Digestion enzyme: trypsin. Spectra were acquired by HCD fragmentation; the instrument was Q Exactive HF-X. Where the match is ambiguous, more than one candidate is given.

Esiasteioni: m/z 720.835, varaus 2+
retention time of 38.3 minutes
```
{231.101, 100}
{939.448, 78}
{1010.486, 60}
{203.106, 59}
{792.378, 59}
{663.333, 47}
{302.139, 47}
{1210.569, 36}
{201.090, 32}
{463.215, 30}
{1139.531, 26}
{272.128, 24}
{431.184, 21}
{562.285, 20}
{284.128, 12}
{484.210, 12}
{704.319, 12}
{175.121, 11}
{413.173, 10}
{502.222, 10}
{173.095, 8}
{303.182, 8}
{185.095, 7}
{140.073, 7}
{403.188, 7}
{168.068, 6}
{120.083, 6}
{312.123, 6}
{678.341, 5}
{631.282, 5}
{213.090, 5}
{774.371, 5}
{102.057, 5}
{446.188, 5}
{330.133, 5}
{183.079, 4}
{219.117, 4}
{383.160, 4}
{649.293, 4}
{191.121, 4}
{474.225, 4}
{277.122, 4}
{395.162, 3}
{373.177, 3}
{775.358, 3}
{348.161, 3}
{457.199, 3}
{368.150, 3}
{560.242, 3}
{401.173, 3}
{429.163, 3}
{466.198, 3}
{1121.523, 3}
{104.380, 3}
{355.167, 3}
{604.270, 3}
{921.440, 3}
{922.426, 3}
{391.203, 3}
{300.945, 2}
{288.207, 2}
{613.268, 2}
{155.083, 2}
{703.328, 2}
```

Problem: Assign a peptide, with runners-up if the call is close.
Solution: TEAEAFETVC[+57.0215]QR
Match probability: 0.99

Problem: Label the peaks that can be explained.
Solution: {"102.057": "imm(E)", "120.083": "imm(F)", "173.095": "int(EA-CO)", "175.121": "y1", "183.079": "int(EA-H2O)", "191.121": "int(AF-CO)", "201.090": "int(EA)", "203.106": "a2", "213.090": "b2-H2O", "219.117": "int(AF)", "231.101": "b2", "272.128": "int(AEA)", "277.122": "int(FE)", "284.128": "b3-H2O", "302.139": "b3", "303.182": "y2", "312.123": "int(EAE-H2O)", "330.133": "int(EAE)", "348.161": "int(EAF)", "401.173": "int(EAEA)", "403.188": "a4", "413.173": "b4-H2O", "431.184": "b4", "446.188": "y3-NH3", "463.215": "y3", "474.225": "a5", "484.210": "b5-H2O", "502.222": "b5", "562.285": "y4", "631.282": "b6-H2O", "649.293": "b6", "663.333": "y5", "774.371": "y6-H2O", "775.358": "y6-NH3", "792.378": "y6", "921.440": "y7-H2O", "922.426": "y7-NH3", "939.448": "y7", "1010.486": "y8", "1121.523": "y9-H2O", "1139.531": "y9", "1210.569": "y10"}

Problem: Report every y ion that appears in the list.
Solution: y1, y2, y3, y4, y5, y6, y7, y8, y9 and y10.

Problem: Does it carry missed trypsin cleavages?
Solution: None.

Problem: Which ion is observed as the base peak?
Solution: The ion observed at m/z 231.101 is b2. It represents the first 2 residues (TE), charge 1+.

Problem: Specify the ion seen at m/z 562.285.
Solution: Identity of m/z 562.285: y4 - the last 4 residues (VCQR), charge 1+.